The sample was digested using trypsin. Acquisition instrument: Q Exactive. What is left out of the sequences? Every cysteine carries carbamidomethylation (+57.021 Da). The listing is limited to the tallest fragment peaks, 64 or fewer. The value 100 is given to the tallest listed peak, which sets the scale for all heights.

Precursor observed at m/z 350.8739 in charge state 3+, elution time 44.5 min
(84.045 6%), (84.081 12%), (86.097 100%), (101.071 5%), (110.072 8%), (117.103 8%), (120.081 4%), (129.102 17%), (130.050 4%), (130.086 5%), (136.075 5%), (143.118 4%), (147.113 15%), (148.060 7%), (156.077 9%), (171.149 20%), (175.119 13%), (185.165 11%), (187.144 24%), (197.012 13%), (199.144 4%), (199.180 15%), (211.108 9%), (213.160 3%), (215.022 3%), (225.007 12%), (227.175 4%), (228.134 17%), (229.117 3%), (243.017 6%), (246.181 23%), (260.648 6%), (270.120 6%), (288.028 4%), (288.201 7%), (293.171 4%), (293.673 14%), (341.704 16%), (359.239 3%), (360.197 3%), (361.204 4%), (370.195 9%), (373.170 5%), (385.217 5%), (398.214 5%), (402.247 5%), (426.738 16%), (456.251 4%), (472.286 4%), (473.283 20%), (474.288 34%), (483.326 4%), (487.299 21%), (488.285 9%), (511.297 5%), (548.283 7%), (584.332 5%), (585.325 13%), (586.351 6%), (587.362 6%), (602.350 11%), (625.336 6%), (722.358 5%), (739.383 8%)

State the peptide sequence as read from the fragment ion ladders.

A neutral mass of 1049.600 Da follows from the precursor at m/z 350.8739 with charge 3+.

y-ion ladder, read starting at the C-terminus, from H2O plus a proton (19.018):
y1 156.077: +137.059 = H
y2 270.120: +114.043 = N
y3 398.214: +128.094 = K
y4 511.297: +113.083 = L/I
y5 625.336: +114.039 = N
y6 739.383: +114.047 = N
Intact peptide (MH+) less the final y ion: 311.22 = an unread stretch

These singly charged ions give only part of the sequence: [311.22 Da]NNLKNH. Read L as L or I.

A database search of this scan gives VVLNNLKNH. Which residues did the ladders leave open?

- VVL: calculated 311.221, observed 311.22
Peptide mass: 1049.598 Da (calculated).

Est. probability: 0.99
Interpreted peaks: imm(K-NH3) 84.081, imm(L/I) 86.097, imm(H) 110.072, y1 156.077, a2 171.149, b2 199.144, y2 270.120, y6 2+ 370.195, y3 398.214, y7 2+ 426.738, y4 511.297, y5 625.336, y6-NH3 722.358, y6 739.383